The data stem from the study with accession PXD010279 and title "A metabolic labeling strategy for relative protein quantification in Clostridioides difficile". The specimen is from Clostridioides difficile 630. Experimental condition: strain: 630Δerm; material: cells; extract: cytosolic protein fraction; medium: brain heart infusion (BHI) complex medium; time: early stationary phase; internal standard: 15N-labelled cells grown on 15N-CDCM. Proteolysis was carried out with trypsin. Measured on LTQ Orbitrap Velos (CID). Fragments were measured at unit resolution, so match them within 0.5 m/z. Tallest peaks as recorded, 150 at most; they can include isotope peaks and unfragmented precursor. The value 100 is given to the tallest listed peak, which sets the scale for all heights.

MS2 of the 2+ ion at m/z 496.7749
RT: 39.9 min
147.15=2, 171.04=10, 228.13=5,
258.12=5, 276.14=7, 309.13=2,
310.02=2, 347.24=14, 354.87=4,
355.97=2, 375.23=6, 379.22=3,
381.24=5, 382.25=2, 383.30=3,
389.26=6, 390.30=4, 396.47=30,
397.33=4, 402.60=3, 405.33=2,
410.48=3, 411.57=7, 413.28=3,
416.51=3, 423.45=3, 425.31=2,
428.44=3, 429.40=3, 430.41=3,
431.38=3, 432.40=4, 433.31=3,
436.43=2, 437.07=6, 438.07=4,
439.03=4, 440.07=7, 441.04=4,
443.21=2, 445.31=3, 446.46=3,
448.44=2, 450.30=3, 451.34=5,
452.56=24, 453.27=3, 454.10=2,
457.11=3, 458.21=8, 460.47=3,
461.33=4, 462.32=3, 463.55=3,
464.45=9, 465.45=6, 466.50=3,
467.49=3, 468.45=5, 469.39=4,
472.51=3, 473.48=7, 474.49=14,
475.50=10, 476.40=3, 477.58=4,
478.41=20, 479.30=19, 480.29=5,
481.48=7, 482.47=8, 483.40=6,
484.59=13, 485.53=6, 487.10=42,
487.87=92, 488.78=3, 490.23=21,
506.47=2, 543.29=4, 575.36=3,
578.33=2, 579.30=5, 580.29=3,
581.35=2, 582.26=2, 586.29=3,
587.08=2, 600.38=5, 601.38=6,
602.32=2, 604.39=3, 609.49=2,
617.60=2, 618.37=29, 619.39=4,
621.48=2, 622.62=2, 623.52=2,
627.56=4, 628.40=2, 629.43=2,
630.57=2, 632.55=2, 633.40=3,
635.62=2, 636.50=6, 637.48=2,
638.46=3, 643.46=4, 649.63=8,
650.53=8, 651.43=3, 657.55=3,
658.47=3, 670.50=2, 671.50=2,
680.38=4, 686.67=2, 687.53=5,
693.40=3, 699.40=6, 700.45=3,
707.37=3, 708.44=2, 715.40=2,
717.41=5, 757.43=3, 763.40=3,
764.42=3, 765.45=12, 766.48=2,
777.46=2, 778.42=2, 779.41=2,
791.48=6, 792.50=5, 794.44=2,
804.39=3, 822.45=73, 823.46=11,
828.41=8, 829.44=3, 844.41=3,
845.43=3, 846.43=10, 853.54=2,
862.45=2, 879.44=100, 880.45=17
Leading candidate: IGGFQTLEK [99%]
Mods: none
Formula: C45H73N11O14
Precursor error: +1.4 ppm
Order not fixed by the main ion series: none
Peak identities: y1 (147.15), b2 (171.04), b3 (228.13), y2 (276.14), a4 (347.24), b4 (375.23), y3 (389.26), parent-H2O(2+) (487.87), y4 (490.23), b6-H2O (586.29), b6 (604.39), y5 (618.37), y5 M+1 (619.39), b7-H2O (699.40), b7 (717.41), y6 (765.45), y6 M+1 (766.48), y7 (822.45), y7 M+1 (823.46), b8-H2O (828.41), b8 (846.43), y8 (879.44), y8 M+1 (880.45)